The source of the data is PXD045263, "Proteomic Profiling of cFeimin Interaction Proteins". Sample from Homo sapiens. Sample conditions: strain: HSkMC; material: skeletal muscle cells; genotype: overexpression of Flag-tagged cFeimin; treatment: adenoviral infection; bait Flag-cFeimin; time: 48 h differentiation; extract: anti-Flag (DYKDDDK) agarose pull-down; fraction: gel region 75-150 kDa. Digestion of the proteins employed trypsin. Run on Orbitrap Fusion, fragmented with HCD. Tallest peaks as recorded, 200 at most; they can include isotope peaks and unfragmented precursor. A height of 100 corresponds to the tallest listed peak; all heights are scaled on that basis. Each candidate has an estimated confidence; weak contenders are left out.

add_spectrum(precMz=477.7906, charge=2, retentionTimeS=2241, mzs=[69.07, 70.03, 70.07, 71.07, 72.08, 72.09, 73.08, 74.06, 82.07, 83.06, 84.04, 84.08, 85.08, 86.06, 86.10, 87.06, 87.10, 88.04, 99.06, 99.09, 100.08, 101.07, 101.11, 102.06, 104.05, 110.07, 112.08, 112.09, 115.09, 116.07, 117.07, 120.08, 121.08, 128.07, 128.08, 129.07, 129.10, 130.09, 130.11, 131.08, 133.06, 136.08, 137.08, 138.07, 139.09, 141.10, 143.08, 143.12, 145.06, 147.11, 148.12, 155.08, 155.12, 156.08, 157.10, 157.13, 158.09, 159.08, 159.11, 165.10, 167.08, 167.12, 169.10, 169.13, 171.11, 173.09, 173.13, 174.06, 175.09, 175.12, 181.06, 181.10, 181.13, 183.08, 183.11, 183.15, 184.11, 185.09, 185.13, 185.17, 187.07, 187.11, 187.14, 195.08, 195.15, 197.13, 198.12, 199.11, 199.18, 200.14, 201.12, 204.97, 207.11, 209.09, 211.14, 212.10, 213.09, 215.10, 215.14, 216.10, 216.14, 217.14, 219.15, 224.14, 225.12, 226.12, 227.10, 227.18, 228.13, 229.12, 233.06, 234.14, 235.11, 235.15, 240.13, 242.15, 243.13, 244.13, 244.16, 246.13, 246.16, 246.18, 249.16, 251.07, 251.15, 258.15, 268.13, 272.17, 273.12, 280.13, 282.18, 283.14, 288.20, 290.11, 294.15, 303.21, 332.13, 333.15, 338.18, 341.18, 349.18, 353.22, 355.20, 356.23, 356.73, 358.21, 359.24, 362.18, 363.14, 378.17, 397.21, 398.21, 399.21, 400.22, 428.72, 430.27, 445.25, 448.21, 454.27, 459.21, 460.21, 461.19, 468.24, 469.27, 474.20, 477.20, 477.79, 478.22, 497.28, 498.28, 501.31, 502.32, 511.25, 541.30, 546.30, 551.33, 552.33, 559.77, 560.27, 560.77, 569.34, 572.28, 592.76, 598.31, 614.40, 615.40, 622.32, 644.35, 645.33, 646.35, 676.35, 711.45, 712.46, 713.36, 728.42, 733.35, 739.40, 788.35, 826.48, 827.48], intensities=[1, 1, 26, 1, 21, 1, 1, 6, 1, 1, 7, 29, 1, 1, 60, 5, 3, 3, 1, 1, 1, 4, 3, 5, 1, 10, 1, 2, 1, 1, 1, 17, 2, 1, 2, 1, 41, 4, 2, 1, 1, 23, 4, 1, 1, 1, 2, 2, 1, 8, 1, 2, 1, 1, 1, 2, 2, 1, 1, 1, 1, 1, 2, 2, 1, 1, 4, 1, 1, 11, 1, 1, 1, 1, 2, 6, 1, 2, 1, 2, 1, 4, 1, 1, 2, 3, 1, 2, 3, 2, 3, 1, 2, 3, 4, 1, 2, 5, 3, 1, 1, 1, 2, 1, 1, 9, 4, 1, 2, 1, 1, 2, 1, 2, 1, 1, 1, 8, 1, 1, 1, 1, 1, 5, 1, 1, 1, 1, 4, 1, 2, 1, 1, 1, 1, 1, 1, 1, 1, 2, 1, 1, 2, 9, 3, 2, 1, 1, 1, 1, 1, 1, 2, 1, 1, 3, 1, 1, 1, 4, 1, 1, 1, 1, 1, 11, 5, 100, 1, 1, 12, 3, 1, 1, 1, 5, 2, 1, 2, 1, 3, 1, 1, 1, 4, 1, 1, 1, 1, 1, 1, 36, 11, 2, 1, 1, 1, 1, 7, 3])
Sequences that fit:
#1 KDPLAALAR, very strong, 99%
Modified residues: none | Molecular formula: C42H75N13O12 | Intensity explained: 35% | Cleavages seen: 8 of 8 | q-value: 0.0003 | Precursor neutral mass: 953.567 Da
Ion assignments: 175.12: y1 +R | 246.16: y2 +A | 359.24: y3 +L | 430.27: y4 +A | 501.31: y5 +A | 614.40: y6 +L | 711.45: y7 +P | 356.23: y7++ | 826.48: y8 +D | 244.13: b2 +KD | 341.18: b3 +P | 454.27: b4 +L | 158.09: y1-NH3 | 226.12: b2-H2O | 227.10: b2-NH3 | 101.11: a1 | 216.14: a2 | 469.27: p-NH3++ | 282.18: PLA internal | 353.22: PLAA internal | 397.21: DPLA internal | 70.07: immonium P | 84.08: immonium K-NH3 | 86.10: immonium L/I | 88.04: immonium D | 112.09: immonium R-NH3 | 71.07: immonium P iso1 | 85.08: immonium K-NH3 iso1 | 87.10: immonium L/I iso1 | 356.73: y7++ iso1 | 502.32: y5 iso1 | 615.40: y6 iso1 | 712.46: y7 iso1 | 827.48: y8 iso1